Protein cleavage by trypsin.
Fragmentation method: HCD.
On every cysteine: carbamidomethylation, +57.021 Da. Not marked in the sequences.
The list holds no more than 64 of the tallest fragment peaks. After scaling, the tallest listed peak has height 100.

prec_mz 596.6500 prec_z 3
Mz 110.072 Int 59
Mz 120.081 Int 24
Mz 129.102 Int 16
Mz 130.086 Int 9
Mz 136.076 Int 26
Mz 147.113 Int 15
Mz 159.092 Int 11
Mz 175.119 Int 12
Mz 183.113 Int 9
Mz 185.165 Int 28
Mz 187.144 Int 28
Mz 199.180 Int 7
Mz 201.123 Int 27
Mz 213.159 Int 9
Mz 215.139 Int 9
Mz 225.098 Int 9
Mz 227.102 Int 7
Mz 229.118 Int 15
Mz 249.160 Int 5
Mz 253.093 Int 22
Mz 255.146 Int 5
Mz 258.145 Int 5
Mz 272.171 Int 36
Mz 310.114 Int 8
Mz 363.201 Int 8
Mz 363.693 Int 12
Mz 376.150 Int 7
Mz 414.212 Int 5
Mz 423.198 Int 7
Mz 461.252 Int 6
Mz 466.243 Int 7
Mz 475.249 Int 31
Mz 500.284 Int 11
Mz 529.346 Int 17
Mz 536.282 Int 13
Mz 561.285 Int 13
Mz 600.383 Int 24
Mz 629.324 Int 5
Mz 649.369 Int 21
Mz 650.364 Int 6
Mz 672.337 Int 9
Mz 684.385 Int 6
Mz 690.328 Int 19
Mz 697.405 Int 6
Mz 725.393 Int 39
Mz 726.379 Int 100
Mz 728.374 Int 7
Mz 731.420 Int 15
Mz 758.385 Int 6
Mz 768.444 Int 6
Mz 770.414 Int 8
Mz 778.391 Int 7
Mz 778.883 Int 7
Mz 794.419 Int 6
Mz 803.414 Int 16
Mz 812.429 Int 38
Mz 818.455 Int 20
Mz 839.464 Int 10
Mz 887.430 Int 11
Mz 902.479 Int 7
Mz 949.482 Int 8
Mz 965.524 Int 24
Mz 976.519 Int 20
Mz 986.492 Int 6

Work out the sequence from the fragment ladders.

The precursor m/z of 596.6500 at charge 3+ translates to a neutral mass of 1786.928 Da.

The y ladder begins at 19.018 (water plus a proton) and is read from the C-terminus:
y1 175.119: +156.101 = R
y2 272.171: +97.052 = P
y4 500.284: +228.113 = possibly D + L/I, or E + V, or M + P (order not shown)
y5 629.324: +129.040 = a mass that would fit E
y6 726.379: +97.055 = P
y7 839.464: +113.085 = L/I
y8 976.519: +137.055 = H
Taking the last y ion from MH+ leaves 811.42 = a stretch that the mass alone does not identify

We read the b series from the N-terminus, starting from a proton (1.007):
b2 253.093: +252.086 = possibly D + H (order not shown)
b3 310.114: +57.021 = G
b4 423.198: +113.084 = L/I
b5 536.282: +113.084 = L/I
b6 649.369: +113.087 = L/I
b7 812.429: +163.060 = Y
b8 949.482: +137.053 = H

Combined: [252.086 Da]GLLLYHLP[129.040 Da][228.113 Da]PR. These steps give only the mass of each gap. Read L as L or I.

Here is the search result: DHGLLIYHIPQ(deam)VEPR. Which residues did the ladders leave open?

252.086 = DH (calculated 252.086)
129.040 = Q(deam) (calculated 129.043)
228.113 = VE (calculated 228.111)
Its calculated mass is 1786.937 Da, and the precursor gives 1786.928.

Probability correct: 0.99
Peak assignments: imm. H 110.07, imm. Y 136.08, y1 175.12, int. Q(deam)V-CO 201.12, a2 225.10, int. PQ(deam) 227.10, int. Q(deam)V 229.12, b2 253.09, y2-NH3 255.15, y2 272.17, b3 310.11, y6 2+ 363.69, int. IYH 414.21, b4 423.20, b8-H2O 2+ 466.24, b8 2+ 475.25, y4 500.28, b5 536.28, y9-H2O 2+ 561.29, y5 629.32, b6 649.37, y6 726.38, b7-H2O 794.42, b7 812.43, y7 839.46, b8 949.48, y8 976.52